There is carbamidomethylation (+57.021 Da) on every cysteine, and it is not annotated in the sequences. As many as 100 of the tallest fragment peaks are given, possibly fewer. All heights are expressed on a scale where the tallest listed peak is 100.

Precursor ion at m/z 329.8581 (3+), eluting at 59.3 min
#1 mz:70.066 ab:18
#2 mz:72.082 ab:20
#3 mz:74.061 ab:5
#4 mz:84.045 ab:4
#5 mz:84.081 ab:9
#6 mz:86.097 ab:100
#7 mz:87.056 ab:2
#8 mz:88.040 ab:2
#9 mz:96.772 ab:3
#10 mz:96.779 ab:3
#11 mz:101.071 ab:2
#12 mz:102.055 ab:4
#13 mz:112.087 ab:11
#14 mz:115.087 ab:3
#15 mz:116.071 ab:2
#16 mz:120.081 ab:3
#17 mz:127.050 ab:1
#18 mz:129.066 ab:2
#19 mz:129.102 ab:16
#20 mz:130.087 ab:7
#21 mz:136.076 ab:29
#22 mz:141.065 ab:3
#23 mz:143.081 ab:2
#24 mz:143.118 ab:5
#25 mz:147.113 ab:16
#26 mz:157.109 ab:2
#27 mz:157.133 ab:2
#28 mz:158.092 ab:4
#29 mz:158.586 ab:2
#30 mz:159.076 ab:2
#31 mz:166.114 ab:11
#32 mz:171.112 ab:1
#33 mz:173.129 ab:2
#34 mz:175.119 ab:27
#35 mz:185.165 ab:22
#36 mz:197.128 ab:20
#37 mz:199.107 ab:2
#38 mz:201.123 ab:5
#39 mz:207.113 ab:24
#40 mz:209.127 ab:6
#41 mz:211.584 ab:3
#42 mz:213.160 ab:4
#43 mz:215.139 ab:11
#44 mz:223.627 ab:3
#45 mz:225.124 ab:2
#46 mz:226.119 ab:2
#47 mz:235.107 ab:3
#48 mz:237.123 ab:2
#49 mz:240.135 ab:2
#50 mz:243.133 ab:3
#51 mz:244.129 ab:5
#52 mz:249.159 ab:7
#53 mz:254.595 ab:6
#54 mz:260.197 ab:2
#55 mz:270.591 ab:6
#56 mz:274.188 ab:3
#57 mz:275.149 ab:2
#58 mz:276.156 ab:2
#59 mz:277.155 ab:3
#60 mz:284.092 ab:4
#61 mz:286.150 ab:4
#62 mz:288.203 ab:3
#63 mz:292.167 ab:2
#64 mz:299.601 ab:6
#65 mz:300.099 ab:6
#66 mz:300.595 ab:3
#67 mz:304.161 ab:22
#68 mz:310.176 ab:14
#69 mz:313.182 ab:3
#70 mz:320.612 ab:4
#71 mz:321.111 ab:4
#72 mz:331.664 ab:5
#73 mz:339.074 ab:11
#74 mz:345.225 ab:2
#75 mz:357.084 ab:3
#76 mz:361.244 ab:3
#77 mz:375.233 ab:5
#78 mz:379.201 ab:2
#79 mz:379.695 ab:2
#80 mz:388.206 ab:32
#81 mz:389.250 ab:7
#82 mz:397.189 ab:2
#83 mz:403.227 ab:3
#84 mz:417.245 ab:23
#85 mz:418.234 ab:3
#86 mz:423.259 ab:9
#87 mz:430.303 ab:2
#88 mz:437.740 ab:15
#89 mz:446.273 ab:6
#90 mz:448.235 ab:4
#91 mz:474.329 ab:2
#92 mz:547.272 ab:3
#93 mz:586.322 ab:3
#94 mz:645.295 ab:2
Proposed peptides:
1. LVLSEDRR (prob. 98%)
Mods: none
Monoisotopic mass: 986.5509 Da
Error: +1.6 ppm
Share of listed intensity explained: 39%
Neutral mass: 986.552 Da
Order not shown by the fragments: S4-E5
Annotated peaks: {"72.082": "Imm-V", "84.045": "Imm-E-H2O", "86.097": "Imm-L/I", "88.040": "Imm-D", "102.055": "Imm-E", "112.087": "Imm-R-NH3", "157.109": "y1-H2O", "158.092": "y1-NH3", "166.114": "y2^2+", "175.119": "y1", "185.165": "a2", "213.160": "b2", "223.627": "y3^2+", "331.664": "y5^2+", "379.201": "y6-H2O^2+", "379.695": "y6-NH3^2+", "388.206": "y6^2+", "437.740": "y7^2+", "645.295": "y5-NH3"}

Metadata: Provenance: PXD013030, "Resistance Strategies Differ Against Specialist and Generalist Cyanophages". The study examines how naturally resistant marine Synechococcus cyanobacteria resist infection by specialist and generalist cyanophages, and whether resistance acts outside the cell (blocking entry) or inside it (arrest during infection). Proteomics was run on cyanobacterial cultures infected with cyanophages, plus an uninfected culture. The digesting enzyme was trypsin. Peptides were fragmented with HCD and the spectra were recorded on Q Exactive.